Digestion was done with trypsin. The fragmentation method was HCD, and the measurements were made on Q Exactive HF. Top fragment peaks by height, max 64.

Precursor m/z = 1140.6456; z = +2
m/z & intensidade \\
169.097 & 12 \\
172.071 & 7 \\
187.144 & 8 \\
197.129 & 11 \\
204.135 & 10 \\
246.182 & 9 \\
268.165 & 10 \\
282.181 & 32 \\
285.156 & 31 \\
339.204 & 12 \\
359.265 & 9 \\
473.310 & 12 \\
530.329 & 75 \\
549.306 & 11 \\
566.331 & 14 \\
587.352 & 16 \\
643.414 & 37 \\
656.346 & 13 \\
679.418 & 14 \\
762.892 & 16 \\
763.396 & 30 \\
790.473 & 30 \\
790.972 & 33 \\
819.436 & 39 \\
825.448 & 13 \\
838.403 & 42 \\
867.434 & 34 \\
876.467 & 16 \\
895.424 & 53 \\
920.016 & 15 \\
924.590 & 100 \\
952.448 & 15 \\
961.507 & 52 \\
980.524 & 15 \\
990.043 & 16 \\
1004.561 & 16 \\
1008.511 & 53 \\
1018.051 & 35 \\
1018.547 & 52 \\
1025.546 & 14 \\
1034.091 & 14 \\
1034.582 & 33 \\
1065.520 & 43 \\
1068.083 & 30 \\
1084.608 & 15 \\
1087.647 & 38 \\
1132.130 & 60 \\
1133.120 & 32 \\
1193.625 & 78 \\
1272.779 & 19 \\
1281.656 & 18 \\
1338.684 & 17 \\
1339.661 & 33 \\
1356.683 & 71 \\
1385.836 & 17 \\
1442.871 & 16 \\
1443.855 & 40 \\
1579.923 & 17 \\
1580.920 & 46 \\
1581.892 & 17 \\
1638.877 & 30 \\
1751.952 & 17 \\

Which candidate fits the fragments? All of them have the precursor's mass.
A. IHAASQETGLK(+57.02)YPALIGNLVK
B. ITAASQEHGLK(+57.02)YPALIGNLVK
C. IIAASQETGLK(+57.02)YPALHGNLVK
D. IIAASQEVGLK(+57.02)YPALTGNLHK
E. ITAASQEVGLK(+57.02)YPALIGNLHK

The answer is B.

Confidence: 0.90
Peaks accounted for:
169.097,internal PA
172.071,internal GN
187.144,a2
197.129,b2-H2O
246.182,y2
268.165,b3-H2O
282.181,internal PAL
285.156,internal IGN
339.204,b4-H2O
359.265,y3
473.310,y4
530.329,y5
566.331,internal PALIGN
643.414,y6
762.892,b14^2+
790.473,y14^2+
790.972,y14^2+ M+1
819.436,b15^2+
838.403,b8
867.434,a9
895.424,b9
924.590,y9
961.507,b18^2+
1008.511,b10
1018.051,b19^2+
1018.547,b19^2+ M+1
1087.647,y10
1132.130,prec-NH3^2+
1193.625,b11
1272.779,y11
1338.684,b12-H2O
1339.661,b12-NH3
1356.683,b12
1385.836,y12
1442.871,y13
1579.923,y14